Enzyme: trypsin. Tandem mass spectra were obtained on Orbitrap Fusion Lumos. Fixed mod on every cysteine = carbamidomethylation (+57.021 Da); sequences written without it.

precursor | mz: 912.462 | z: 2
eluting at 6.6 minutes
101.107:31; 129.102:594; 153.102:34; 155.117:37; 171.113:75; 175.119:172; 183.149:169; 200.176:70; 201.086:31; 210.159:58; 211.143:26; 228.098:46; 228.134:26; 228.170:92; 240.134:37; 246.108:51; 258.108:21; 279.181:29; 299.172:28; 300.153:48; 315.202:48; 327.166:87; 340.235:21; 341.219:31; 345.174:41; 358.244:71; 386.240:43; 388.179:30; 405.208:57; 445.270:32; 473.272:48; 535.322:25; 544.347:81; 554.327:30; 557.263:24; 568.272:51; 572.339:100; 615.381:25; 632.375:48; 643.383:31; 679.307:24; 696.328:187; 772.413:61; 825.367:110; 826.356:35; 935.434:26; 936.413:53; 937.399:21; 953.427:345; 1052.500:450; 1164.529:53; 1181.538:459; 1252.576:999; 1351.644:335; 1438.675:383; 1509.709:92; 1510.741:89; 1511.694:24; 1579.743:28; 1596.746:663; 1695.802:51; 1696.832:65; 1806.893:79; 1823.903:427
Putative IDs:
1) KVSASVAEVQEQYTER - confident, 99%
PTMs: none
Chemical formula: C77H126N22O29
Intensity explained: 77%
Bond coverage: 14 of 15
Neutral mass: 1822.909 Da
Order not shown by the fragments: T14-E15
Labelled peaks: 1252.576: y10; 1596.746: y14; 1181.538: y9; 1052.500: y8; 1823.903: precursor; 1438.675: y12; 953.427: y7; 1351.644: y11; 696.328: y5; 175.119: y1; 825.367: y6; 572.339: b6; 228.170: b2; 1509.709: y13; 544.347: a6; 171.113: int. VA; 358.244: a4; 200.176: a2; 772.413: b8; 210.159: b2-H2O; 405.208: y3; 1695.802: y15; 568.272: y4; 246.108: int. SAS; 300.153: int. VAE; 473.272: b5; 315.202: b3; 228.098: int. SAS-H2O; 386.240: b4; 345.174: int. VSAS; 101.107: a1; 201.086: int. AE; 554.327: b6-H2O; 388.179: y3-NH3; 228.134: int. VQ; 211.143: b2-NH3; 679.307: y5-NH3; 258.108: int. QE